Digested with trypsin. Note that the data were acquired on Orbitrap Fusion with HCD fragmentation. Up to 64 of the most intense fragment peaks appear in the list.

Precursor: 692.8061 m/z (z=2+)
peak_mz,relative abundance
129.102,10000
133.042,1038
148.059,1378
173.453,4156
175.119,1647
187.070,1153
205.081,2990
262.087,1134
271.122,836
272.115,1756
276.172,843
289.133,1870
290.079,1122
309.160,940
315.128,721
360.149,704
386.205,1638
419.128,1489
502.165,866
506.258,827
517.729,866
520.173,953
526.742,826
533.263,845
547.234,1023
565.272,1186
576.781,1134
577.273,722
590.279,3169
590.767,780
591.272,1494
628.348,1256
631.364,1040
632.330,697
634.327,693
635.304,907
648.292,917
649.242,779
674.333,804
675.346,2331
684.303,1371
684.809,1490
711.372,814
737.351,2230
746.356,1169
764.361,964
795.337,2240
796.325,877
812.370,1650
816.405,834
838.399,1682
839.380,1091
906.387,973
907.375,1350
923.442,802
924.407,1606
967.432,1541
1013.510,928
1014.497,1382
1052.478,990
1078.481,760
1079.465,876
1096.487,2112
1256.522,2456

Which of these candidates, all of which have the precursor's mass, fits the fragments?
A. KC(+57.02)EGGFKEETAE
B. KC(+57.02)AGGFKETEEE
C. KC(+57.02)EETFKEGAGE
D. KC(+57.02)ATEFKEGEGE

Answer: C
Looking at matched b and y ions, we get 5 for A, 4 for B, 14 for C and 9 for D.

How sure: confident
Ions assigned: imm(C(cam)) at 133.04, y1+ at 148.06, y2-H2O+ at 187.07, y2+ at 205.08, b2-H2O+ at 271.12, b2+ at 289.13, y4-H2O+ at 315.13, int(KEGA) at 386.21, int(C(+57.02)EE) at 419.13, b8-H2O++ at 517.73, int(C(+57.02)EET) at 520.17, b8++ at 526.74, y6+ at 590.28, b10++ at 590.77, prec-NH3++ at 684.30, prec-NH3++ M+1 at 684.81, y7+ at 737.35, b6+ at 795.34, y8+ at 838.40, b7+ at 923.44, y9+ at 967.43, b8+ at 1052.48, y10-H2O+ at 1078.48, y10-NH3+ at 1079.47, y10+ at 1096.49, y11+ at 1256.52